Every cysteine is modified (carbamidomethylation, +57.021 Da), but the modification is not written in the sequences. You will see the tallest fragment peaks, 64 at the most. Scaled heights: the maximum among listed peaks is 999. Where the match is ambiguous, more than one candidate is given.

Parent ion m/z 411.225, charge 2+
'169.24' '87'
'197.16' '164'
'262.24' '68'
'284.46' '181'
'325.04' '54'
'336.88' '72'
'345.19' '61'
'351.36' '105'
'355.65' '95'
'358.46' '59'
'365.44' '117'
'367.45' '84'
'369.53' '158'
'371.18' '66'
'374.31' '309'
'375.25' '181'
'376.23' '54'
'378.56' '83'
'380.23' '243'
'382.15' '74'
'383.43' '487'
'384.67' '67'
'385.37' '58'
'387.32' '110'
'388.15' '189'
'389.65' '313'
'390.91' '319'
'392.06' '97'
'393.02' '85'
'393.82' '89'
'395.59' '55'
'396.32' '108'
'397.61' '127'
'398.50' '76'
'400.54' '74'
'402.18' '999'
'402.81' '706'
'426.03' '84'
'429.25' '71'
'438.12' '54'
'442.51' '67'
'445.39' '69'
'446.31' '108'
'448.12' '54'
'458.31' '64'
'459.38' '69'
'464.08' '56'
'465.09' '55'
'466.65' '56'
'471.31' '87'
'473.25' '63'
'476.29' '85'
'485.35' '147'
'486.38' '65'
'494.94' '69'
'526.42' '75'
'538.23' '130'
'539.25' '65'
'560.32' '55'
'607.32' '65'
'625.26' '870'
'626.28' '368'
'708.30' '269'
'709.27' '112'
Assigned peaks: y2 (262.24), y3 (390.91), y4 (538.23), y6 (708.30), b5 (560.32), precursor-18(2+) (402.18), y3 isotope (392.06), y6 isotope (709.27)
Top candidate: IAVFEDK, very likely, 85%
Calculated mass: 820.4331 Da
Intensity explained: 21%
Bond coverage: 4 of 6
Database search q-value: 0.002
Stretches of unproven order: A2-V3, D6-K7

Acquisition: The sample analysed here came from Homo sapiens. Experimental condition: material: epiretinal membrane; clinical group: idiopathic epiretinal membrane. Digestion of the proteins employed trypsin. Mass spectrometer Orbitrap Fusion, fragmentation CID. Fragment tolerance: 0.5 m/z.